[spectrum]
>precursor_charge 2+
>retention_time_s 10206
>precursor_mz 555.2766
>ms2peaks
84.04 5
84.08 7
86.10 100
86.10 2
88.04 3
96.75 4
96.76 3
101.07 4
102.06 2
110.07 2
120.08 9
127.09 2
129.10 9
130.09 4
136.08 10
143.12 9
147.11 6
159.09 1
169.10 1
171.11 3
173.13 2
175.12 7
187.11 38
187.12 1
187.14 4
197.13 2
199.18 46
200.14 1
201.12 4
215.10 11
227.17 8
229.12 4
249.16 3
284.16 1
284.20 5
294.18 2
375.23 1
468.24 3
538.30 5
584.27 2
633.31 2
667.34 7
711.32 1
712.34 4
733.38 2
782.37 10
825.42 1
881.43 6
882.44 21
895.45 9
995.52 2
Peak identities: 84.04 -> Imm-E-H2O | 86.10 -> Imm-L/I | 88.04 -> a1 | 102.06 -> Imm-E | 136.08 -> Imm-Y | 173.13 -> internal-TV-CO | 175.12 -> y1 | 187.11 -> a2 | 201.12 -> internal-TV | 215.10 -> b2 | 229.12 -> internal-LD | 375.23 -> y3 | 538.30 -> y4 | 667.34 -> y5 | 782.37 -> y6 | 895.45 -> y7
Call: DVLDEYTVR
Assignment confidence: very strong
Next best: nothing close
Theoretical neutral mass: 1108.5401 Da
Precursor mass error: -1.3 ppm
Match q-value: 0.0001
Order taken from the database: D1-V2, T7-V8

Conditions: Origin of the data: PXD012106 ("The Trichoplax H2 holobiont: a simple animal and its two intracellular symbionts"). Sample species: Trichoplax sp. H2. Sample conditions: material: whole animals. The proteins were cleaved with trypsin. MS instrument: Q Exactive | fragmentation: HCD.